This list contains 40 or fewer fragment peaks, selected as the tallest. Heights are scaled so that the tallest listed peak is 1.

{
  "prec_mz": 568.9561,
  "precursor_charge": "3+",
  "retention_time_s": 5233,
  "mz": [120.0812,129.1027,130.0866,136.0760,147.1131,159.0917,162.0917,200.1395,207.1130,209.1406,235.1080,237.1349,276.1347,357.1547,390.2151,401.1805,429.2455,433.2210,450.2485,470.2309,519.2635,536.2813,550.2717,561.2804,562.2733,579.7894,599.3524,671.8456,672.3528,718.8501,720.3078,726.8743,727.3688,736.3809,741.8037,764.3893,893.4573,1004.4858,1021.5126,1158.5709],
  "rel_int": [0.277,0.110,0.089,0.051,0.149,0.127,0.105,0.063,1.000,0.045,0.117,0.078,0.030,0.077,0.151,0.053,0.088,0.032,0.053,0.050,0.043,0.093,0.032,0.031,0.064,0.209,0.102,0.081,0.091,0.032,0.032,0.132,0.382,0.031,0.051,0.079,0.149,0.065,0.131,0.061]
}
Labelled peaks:
  147.1131 y1 +K
  390.2151 y3 +GW
  893.4573 y7
  1021.5126 y8 +Q
  1158.5709 y9 +H
  579.7894 y9++
  671.8456 y11++ +AI
  235.1080 b2 +SF
  129.1027 y1-H2O
  130.0866 y1-NH3
  1004.4858 y8-NH3
  726.8743 y12-H2O++
  727.3688 y12-NH3++
  207.1130 a2
  276.1347 internal FQ
  450.2485 internal QAIH
  120.0812 imm(F)
  159.0917 imm(W)
  672.3528 y11++ iso1
Leading candidate: SFQAIHQFNLEGWK
Estimated probability: 0.99
Competing matches: none
Mods: none
Chemical formula: C80H113N21O21
Precursor error: +2.6 ppm
Share of listed intensity explained: 73%
Protein: Centromere protein P (CENPP, Q6IPU0)
Protein positions: 38-51
Observed mass: 1703.846 Da
Order not shown by the fragments: S1-F2, A4-I5, F8-E11, G12-W13

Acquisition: This sample is of Homo sapiens origin. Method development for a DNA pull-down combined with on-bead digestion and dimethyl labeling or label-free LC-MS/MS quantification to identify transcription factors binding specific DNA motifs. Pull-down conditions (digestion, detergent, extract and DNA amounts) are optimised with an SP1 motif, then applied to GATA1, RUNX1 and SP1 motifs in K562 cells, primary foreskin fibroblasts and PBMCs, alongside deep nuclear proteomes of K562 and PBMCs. Recorded for this sample: method: label-free. Proteolysis was carried out with trypsin. Fragmentation: HCD.